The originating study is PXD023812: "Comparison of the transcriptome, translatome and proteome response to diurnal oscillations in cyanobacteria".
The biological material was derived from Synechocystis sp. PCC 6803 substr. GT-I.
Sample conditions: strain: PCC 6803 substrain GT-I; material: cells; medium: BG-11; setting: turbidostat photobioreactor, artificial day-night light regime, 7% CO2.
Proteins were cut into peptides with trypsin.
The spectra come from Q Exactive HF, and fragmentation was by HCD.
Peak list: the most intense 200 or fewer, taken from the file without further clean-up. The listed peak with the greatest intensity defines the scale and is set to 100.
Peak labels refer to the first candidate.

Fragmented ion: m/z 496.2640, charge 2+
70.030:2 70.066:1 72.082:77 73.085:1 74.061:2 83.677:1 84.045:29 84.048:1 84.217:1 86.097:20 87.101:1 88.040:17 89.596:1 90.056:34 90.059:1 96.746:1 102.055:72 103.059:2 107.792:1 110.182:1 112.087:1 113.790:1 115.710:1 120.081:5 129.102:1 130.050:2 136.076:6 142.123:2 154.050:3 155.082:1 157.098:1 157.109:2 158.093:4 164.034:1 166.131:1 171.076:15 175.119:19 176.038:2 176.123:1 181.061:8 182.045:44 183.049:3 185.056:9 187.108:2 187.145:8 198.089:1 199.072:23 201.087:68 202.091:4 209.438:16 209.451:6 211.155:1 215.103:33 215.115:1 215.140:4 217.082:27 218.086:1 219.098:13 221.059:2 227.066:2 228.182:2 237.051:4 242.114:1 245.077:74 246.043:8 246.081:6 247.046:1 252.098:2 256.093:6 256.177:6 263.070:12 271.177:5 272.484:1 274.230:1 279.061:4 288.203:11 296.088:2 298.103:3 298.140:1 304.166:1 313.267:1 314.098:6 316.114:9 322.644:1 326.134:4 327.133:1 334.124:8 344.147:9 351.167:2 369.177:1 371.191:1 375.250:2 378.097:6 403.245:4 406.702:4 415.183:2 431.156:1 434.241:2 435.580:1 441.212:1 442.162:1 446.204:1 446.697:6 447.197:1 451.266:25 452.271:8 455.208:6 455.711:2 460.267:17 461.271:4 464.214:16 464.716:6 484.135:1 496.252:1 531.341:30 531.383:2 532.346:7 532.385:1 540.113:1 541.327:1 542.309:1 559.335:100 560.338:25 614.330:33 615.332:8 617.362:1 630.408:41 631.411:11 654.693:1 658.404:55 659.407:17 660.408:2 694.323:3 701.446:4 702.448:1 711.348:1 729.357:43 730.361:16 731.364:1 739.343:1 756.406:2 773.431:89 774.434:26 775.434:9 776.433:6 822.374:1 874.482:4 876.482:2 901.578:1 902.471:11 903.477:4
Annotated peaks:
| m/z | ion |
|---|---|
| 72.082 | imm(V) |
| 73.085 | imm(V) isotope |
| 84.045 | imm(E-H2O) |
| 88.040 | imm(D) |
| 90.056 | y1 |
| 102.055 | imm(E) |
| 103.059 | imm(E) isotope |
| 112.087 | imm(R-NH3) |
| 120.081 | imm(F) |
| 201.087 | y2-H2O |
| 202.091 | y2-H2O isotope |
| 219.098 | y2 |
| 228.182 | a2 |
| 256.177 | b2 |
| 304.166 | int(VFG) |
| 316.114 | y3-H2O |
| 326.134 | int(VDE-H2O) |
| 334.124 | y3 |
| 344.147 | int(VDE) |
| 371.191 | int(GVVD) |
| 375.250 | a3 |
| 403.245 | b3 |
| 415.183 | y4-H2O |
| 460.267 | b4 |
| 461.271 | b4 isotope |
| 531.341 | a5 |
| 532.346 | a5 isotope |
| 541.327 | b5-H2O |
| 542.309 | b5-NH3 |
| 559.335 | b5 |
| 560.338 | b5 isotope |
| 630.408 | a6 |
| 631.411 | a6 isotope |
| 658.404 | b6 |
| 659.407 | b6 isotope |
| 660.408 | b6 2nd isotope |
| 756.406 | b7-NH3 |
| 773.431 | b7 |
| 774.434 | b7 isotope |
| 775.434 | b7 2nd isotope |
| 776.433 | b7 3rd isotope |
| 874.482 | a8 |
| 902.471 | b8 |
| 903.477 | b8 isotope |
Putative peptide: RVFGVVDEA (high, 99%)
Modifications: none | Elemental formula: C44H70N12O14 | Precursor error: +0.0 ppm | Bonds covered: 7 of 8 | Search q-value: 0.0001 | Taxon: Synechocystis sp. | Precursor neutral mass: 990.513 Da
Probable co-eluting peptide: DM(ox)DYYLR (2+, m/z 496.21): y1 175.119, b2 263.070, y2 288.203, b3 378.097, y3 451.266, y4 614.330, y5 729.357